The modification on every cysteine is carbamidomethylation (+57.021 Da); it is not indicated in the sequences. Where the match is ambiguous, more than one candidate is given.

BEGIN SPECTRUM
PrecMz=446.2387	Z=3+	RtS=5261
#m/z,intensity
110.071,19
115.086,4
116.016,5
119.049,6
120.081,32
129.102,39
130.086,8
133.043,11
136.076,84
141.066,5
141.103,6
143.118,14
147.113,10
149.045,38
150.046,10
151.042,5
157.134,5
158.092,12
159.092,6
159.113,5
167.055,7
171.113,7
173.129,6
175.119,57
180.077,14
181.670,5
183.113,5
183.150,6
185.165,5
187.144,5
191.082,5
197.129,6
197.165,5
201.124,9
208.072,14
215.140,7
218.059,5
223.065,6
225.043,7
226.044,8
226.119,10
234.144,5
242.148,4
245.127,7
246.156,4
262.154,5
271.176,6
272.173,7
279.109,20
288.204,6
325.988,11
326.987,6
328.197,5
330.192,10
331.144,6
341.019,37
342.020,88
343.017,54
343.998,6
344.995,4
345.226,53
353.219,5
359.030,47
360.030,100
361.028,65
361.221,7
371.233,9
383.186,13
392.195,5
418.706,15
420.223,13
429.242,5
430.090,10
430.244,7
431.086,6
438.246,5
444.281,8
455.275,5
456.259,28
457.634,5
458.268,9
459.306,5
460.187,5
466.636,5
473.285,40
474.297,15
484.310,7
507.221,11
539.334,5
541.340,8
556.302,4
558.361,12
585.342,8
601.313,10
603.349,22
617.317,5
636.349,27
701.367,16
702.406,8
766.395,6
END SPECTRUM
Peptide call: KIEIGCYQGLR
How sure: near certain, 99%
Other contenders: -
PTMs: only the fixed ones | Elemental formula: C58H97N17O17S | Monoisotopic mass: 1335.6969 Da | Error: -2.0 ppm | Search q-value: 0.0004 | Source protein: Small ribosomal subunit protein uS13 (rpsM, P9WH61) | Position in protein: 81-91 | Observed mass: 1335.694 Da
Peaks accounted for: 136.08 imm. Y, 175.12 y1, 345.23 y3, 473.29 y4, 456.26 y4-NH3, 636.35 y5, 701.37 b6, 158.09 y1-NH3, 133.04 imm. C(cam), 371.23 b3, 541.34 b5, 484.31 b4, 331.14 internal IGC, 271.18 y2-NH3, 288.20 y2, 460.19 internal EIGC, 328.20 y3-NH3, 455.28 y4-H2O, 234.14 b4-NH3^2, 353.22 b3-H2O

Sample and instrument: The material is from Mycobacterium tuberculosis H37Rv. The sample was digested using trypsin. Spectra were acquired on Orbitrap Eclipse.